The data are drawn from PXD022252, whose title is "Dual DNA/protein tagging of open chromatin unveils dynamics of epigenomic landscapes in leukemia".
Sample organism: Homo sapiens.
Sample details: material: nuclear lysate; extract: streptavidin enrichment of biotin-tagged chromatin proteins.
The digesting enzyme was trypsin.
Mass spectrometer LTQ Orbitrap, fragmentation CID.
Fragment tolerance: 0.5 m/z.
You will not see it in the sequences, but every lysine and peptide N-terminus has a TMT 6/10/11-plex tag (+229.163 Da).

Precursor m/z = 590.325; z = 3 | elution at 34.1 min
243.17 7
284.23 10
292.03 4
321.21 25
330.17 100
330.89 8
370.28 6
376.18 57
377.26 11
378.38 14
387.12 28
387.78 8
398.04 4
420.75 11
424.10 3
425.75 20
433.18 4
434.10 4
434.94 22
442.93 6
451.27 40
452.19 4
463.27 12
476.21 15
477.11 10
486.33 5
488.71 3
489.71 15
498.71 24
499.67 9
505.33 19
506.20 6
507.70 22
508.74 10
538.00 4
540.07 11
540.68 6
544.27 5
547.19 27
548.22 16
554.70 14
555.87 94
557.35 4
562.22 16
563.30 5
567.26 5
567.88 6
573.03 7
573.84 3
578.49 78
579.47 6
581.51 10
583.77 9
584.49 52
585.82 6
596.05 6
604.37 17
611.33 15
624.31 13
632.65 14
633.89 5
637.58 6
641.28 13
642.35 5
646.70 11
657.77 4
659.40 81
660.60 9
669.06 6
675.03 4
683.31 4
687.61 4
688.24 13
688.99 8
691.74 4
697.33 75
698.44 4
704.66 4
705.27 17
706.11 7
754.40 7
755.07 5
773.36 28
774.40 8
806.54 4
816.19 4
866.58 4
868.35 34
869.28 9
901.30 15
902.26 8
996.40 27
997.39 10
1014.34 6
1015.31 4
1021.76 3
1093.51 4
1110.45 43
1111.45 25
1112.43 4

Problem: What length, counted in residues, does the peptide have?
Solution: Its length is 11 residues.

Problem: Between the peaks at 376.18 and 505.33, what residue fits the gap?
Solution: That is a gap of 129.15, so it matches glutamate (E) (residue mass 129.04).

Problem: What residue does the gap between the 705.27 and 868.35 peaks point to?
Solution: It works out to 163.08, which fits tyrosine (Y) (residue mass 163.06).

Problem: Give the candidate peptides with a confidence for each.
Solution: FLNTYQNPGEK, 99%

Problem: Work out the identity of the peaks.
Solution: 330.17 y4++; 555.87 b7++; 659.40 y4+; 697.33 b10++ or y10++; 376.18 y1+; 584.49 precursor-H2O+++; 1110.45 b7+; 451.27 y6++; 868.35 b5+; 773.36 y5+; 387.12 y5++; 996.40 b6+; 1111.45 b7+ M+1; 498.71 b6++; 434.94 b5++; 425.75 b5-H2O++; 505.33 y2+; 604.37 b8++ or b3+; 705.27 b4+; 562.22 y3+; 489.71 b6-H2O++; 901.30 y6+; 632.65 b9++; 641.28 y4-H2O+; 377.26 y1+ M+1; 997.39 b6+ M+1; 869.28 b5+ M+1; 774.40 y5+ M+1; 902.26 y6+ M+1; 706.11 b4+ M+1; 506.20 y2+ M+1; 544.27 y3-H2O+; 563.30 y3+ M+1

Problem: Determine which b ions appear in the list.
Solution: b4, b5, b6, b7 and b9.